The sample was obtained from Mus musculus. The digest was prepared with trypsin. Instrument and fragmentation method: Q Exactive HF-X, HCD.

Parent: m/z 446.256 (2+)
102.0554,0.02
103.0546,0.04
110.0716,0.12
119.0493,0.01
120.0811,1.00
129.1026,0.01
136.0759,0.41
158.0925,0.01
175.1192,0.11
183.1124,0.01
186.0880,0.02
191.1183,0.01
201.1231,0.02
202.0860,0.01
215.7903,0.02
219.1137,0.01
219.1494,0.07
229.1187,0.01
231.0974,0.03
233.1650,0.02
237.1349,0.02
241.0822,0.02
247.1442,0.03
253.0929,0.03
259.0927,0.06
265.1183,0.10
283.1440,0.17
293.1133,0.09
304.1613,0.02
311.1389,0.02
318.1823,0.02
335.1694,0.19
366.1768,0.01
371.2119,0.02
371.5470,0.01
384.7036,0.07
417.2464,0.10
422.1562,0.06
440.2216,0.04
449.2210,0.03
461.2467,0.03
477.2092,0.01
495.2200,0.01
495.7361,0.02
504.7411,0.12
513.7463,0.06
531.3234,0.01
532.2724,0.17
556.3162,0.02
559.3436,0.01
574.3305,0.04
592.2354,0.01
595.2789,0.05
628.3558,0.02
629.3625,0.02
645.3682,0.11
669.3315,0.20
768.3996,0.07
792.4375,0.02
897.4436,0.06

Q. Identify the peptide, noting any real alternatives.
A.
  VFALANTR [99%]

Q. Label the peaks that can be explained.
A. 120.0811 imm. F | 175.1192 y1 | 645.3682 y6 | 219.1494 a2 | 574.3305 y5 | 461.2467 y4 | 247.1442 b2 | 792.4375 y7 | 318.1823 b3 | 556.3162 y5-H2O | 158.0925 y1-NH3
Apparently also in the isolation window: FYEEVHDLER [z=3] - 304.1613 y2 | 311.1389 b2 | 417.2464 y3 | 532.2724 y4 | 669.3315 y5 | 768.3996 y6 | 897.4436 y7